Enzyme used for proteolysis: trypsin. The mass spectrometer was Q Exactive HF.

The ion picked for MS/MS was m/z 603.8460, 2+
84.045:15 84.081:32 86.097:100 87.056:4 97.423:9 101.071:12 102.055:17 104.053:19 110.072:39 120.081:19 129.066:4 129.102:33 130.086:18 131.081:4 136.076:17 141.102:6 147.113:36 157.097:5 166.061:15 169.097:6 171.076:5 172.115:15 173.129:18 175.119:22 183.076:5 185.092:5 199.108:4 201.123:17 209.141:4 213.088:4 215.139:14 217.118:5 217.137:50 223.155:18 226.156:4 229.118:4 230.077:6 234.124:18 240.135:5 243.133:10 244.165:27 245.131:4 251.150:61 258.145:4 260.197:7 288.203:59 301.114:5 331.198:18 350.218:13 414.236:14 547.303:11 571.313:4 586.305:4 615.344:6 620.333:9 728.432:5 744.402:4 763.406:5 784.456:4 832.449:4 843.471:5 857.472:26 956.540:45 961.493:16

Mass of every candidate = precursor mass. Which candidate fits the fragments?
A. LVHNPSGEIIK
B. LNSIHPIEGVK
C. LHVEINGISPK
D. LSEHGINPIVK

Chosen: C (LHVEINGISPK). Per candidate, the matched b and y ions number 5 for A, 3 for B, 11 for C and 4 for D.

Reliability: secure, 99%
Peak annotations: Imm-E-18 at 84.05; Imm-K-17 at 84.08; Imm-L/I at 86.10; Imm-N at 87.06; Imm-E at 102.06; Imm-H at 110.07; y1-18 at 129.10; y1-17 at 130.09; y1 at 147.11; internal SP-28 at 157.10; internal IS-28 at 173.13; internal SP at 185.09; internal IS at 201.12; internal EI-28 at 215.14; a2 at 223.16; y2-18 at 226.16; internal VE at 229.12; internal GIS-18 at 240.14; internal EI at 243.13; y2 at 244.17; b2 at 251.15; internal GIS at 258.15; y3 at 331.20; b3 at 350.22; y10^2 at 547.30; y6 at 615.34; y7 at 728.43; b7 at 763.41; y8 at 857.47; y9 at 956.54